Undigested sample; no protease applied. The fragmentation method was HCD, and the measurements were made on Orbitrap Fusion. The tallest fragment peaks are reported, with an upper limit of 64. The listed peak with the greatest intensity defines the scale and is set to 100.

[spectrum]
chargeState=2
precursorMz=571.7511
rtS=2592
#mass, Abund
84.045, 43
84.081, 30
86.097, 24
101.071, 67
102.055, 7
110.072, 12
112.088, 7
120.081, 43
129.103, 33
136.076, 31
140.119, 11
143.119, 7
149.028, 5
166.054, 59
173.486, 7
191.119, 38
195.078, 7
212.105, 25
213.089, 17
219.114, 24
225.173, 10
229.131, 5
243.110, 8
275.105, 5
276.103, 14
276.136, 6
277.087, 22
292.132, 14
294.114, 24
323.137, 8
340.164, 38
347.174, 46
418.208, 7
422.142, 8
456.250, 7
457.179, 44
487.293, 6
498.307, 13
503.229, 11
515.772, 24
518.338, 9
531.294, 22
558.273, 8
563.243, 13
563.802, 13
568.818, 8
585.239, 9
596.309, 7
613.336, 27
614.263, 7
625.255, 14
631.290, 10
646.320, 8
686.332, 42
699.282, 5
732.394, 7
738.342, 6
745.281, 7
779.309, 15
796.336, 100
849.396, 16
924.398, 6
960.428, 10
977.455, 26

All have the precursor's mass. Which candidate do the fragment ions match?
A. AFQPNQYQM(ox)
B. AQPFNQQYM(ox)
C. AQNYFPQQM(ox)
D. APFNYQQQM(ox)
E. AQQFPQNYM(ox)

Answer: A, AFQPNQYQM(ox). For the b and y ions, the match counts are 13 for A, 7 for B, 4 for C, 4 for D and 2 for E.

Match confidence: high, 99%
Peak identities: Imm-Q-NH3 at 84.045 | Imm-Q at 101.071 | y1-CH4SO at 102.055 | Imm-F at 120.081 | Imm-Y at 136.076 | y1 at 166.054 | a2 at 191.119 | int(PN) at 212.105 | b2 at 219.114 | int(NQ) at 243.110 | y2-H2O at 276.103 | int(FQ) at 276.136 | y2-NH3 at 277.087 | int(QY) at 292.132 | y2 at 294.114 | int(QPN) at 340.164 | b3 at 347.174 | y3 at 457.179 | int(PNQY) at 503.229 | b5 at 558.273 | precursor-NH3++ at 563.243 | y4 at 585.239 | int(PNQYQ) at 631.290 | b6 at 686.332 | y5 at 699.282 | y6-NH3 at 779.309 | y6 at 796.336 | b7 at 849.396 | y7 at 924.398 | b8-NH3 at 960.428 | b8 at 977.455
Likely also present: RLLDDNREL (2+, m/z 572.31): b4 at 498.307 | y4 at 531.294 | b5 at 613.336 | y5 at 646.320